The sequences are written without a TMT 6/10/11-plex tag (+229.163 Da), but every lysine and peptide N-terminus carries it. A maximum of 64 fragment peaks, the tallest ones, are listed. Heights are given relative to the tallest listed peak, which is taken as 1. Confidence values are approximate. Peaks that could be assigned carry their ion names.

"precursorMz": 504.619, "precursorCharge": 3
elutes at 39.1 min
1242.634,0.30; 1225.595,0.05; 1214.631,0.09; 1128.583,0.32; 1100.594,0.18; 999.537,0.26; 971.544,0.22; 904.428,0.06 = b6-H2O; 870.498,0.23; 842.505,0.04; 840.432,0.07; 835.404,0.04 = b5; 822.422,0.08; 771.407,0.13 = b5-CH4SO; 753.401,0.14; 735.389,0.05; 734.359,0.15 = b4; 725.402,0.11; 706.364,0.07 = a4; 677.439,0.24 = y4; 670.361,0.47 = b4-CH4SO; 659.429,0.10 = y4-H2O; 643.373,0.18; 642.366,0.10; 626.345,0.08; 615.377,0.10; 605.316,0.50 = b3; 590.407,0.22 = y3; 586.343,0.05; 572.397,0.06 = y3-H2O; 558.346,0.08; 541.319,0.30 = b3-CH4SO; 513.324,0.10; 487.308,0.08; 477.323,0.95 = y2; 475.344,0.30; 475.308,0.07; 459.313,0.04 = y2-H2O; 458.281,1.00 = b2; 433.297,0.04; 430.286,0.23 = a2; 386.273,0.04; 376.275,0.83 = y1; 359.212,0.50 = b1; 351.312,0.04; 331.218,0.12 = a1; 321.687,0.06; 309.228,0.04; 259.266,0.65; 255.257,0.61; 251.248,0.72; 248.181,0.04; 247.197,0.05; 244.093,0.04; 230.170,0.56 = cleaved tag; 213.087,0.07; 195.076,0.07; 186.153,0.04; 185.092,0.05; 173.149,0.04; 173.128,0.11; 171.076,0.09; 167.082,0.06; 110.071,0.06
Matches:
* EVM[Oxidation]ETSLTK (0.99)
PTMs: oxidation on M3 | Share of listed intensity explained: 51% | Protein match: Glutaredoxin (KIW84_053388, A0A9D5AG68) | Protein positions: 15-23 | Protein's organism: Pisum sativum | Neutral mass: 1510.835 Da | Stretches of unproven order: none

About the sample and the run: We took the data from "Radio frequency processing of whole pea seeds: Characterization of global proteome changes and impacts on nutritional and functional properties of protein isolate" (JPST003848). The sample analysed here came from Lathyrus oleraceus subsp. oleraceus. Experimental condition: material: seed protein isolate. Enzyme used for proteolysis: trypsin. Analysis was carried out on Q Exactive.